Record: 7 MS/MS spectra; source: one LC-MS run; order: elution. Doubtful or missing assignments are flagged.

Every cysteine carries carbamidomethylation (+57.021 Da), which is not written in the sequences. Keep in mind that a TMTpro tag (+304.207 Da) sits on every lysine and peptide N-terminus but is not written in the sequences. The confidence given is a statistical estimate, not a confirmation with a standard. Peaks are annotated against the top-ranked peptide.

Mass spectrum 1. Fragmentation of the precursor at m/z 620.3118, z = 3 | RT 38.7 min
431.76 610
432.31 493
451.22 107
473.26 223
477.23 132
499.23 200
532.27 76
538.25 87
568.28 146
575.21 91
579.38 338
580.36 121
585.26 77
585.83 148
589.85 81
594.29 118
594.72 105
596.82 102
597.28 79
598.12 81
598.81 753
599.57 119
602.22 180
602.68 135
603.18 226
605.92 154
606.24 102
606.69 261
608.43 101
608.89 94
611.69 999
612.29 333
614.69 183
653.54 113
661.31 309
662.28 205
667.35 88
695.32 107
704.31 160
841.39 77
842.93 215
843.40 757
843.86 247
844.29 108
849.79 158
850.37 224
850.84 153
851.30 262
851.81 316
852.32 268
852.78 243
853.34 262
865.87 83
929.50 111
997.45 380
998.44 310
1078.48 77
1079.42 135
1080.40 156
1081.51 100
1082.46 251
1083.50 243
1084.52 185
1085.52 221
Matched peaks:
  431.76 b5++
  499.23 y9++
  596.82 b9++
  653.54 b10++
  667.35 y5
  843.40 b13++
  997.45 y9
Call: RANTDGSGELTYDR
Reliability: uncertain, 50%

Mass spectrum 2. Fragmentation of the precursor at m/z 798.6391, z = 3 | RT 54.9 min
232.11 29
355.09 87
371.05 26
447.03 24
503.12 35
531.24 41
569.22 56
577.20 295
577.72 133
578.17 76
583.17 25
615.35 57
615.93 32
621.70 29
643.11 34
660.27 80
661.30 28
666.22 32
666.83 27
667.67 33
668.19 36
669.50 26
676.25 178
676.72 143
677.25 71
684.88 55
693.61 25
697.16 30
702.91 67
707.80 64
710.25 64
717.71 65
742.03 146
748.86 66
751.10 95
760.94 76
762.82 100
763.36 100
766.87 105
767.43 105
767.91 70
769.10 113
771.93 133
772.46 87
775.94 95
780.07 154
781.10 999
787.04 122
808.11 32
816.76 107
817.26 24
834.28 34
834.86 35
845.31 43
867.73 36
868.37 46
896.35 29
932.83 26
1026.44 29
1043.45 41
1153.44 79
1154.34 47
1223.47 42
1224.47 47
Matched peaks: nothing assigned
Call: unidentified

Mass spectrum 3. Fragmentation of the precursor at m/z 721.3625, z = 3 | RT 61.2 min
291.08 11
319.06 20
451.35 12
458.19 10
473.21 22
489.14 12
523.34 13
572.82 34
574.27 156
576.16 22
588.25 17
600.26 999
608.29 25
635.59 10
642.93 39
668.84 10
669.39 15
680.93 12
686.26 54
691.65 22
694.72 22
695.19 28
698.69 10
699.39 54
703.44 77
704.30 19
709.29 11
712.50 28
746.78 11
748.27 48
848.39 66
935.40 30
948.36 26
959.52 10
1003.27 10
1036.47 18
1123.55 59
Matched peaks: nothing assigned
Call: no confident match

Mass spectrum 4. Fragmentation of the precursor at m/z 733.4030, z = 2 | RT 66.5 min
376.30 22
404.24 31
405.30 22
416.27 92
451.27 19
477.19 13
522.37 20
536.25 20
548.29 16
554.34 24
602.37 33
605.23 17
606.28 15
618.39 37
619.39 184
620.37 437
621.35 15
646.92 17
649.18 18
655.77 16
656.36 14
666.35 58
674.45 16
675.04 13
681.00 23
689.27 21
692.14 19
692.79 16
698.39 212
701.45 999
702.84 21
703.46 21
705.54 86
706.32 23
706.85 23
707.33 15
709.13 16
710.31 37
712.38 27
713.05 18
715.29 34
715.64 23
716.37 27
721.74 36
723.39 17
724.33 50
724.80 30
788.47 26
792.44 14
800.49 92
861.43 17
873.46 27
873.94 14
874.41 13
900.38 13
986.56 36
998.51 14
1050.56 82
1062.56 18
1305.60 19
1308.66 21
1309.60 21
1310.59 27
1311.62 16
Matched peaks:
  376.30 a1
  404.24 b1
  416.27 y4
  666.35 b3
  705.54 b4-H2O
  724.33 p-H2O++
  800.49 y8
  1050.56 b7
Call: VM[Oxidation]DGLVDGALR
Reliability: outside chance, 25%

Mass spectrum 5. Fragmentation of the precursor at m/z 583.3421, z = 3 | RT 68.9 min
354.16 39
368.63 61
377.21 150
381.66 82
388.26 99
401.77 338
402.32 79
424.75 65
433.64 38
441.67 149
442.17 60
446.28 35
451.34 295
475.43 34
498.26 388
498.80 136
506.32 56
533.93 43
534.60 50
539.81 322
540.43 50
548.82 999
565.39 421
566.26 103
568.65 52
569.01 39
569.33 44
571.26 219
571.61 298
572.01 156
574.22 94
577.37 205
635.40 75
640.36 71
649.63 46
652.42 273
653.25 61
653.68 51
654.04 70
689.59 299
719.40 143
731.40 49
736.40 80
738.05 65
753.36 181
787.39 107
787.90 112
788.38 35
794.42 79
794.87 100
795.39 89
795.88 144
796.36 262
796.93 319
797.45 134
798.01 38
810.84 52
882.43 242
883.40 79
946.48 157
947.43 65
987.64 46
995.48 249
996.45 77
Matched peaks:
  401.77 b4++
  442.17 y4
  577.37 p-H2O+++
  654.04 b9++
  689.59 b10++
  731.40 y7
  738.05 b11++
  787.90 b12++
  946.48 y9
  947.43 y9 isotope
Call: IRLDNTFAAAPVR
Reliability: uncertain, 50%

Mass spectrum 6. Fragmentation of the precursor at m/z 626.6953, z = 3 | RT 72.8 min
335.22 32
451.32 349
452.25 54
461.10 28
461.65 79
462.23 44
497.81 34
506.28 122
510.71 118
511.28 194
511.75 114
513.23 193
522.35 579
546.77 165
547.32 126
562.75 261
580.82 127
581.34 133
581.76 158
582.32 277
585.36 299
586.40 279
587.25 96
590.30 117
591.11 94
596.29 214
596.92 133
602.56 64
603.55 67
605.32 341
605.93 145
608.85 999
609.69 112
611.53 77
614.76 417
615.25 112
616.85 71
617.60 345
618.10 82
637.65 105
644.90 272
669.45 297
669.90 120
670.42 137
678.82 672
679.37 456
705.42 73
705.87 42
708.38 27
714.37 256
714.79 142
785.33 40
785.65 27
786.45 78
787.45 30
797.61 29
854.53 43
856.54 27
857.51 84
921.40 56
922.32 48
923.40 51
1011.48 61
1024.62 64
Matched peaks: nothing assigned
Call: unassigned

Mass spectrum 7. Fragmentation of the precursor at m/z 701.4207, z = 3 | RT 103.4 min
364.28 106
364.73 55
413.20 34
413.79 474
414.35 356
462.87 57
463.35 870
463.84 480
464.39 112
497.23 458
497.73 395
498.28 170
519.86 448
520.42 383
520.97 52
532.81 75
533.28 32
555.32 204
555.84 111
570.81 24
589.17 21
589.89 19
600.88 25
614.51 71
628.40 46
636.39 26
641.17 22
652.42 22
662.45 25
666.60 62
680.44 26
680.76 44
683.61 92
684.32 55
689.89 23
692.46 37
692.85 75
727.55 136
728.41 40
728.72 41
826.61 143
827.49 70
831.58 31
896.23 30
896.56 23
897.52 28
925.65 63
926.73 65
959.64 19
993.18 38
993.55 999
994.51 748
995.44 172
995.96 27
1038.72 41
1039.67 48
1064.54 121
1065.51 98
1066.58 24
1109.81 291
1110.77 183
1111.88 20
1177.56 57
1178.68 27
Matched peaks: nothing assigned
Call: unknown

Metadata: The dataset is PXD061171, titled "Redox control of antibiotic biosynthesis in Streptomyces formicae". The sample derives from Streptomyces formicae. Sample details: material: whole-cell biomass; medium: SFM agar; time: 5 days growth. Proteins were cut into peptides with trypsin. Mass spectrometer Orbitrap Eclipse, fragmentation CID. Low-resolution MS/MS; allow 0.5 m/z on fragment masses.